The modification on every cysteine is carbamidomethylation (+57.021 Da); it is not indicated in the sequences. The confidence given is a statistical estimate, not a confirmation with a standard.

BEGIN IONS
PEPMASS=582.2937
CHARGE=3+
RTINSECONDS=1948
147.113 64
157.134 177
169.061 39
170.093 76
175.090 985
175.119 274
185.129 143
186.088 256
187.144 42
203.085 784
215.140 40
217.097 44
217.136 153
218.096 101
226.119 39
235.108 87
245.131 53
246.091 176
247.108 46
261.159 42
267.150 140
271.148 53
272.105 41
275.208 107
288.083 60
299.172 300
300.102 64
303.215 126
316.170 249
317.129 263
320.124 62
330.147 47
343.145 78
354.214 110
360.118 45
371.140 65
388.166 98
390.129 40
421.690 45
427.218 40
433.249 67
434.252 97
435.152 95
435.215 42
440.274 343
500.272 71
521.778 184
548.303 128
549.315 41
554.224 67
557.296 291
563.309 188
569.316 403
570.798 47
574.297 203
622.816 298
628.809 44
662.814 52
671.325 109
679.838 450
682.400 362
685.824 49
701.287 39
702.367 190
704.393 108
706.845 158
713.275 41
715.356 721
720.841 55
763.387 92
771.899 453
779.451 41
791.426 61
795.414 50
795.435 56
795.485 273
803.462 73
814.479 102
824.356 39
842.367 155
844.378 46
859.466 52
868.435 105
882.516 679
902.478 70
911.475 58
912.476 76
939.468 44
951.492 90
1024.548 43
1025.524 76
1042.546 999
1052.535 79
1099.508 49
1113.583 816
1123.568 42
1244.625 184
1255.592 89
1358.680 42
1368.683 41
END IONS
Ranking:
- AMLANMACSLIEHKR	99%
PTMs: only the fixed ones
Elemental formula: C72H125N23O21S3
Theoretical neutral mass: 1743.8583 Da
Mass error: +0.6 ppm
Intensity explained: 71%
Stretches of unproven order: A1-M2
Peaks accounted for: 157.134: internal-LA-CO | 175.090: a2 | 175.119: y1 | 185.129: internal-LA | 186.088: internal-AN | 203.085: b2 | 217.136: internal-ML-CO | 218.096: internal-NM-CO | 245.131: internal-ML | 246.091: internal-NM | 299.172: internal-LAN | 303.215: y2 | 316.170: b3 | 317.129: internal-ANM | 388.166: internal-ANMA | 433.249: y7-NH3^2+ | 440.274: y3 | 521.778: y8^2+ | 557.296: y9^2+ | 569.316: y4 | 622.816: y10^2+ | 671.325: y11-NH3^2+ | 679.838: y11^2+ | 682.400: y5 | 706.845: y12-NH3^2+ | 715.356: y12^2+ | 763.387: y13-NH3^2+ | 771.899: y13^2+ | 795.485: y6 | 882.516: y7 | 1025.524: y8-NH3 | 1042.546: y8 | 1113.583: y9 | 1244.625: y10 | 1358.680: y11

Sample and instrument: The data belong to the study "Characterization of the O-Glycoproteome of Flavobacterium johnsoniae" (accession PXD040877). The sample under study is from Flavobacterium johnsoniae UW101. The sample: strain: UW101; extract: SDS-PAGE gel bands, trypsin digest. Peptides were generated by digestion with trypsin. MS instrument: Orbitrap Fusion Lumos.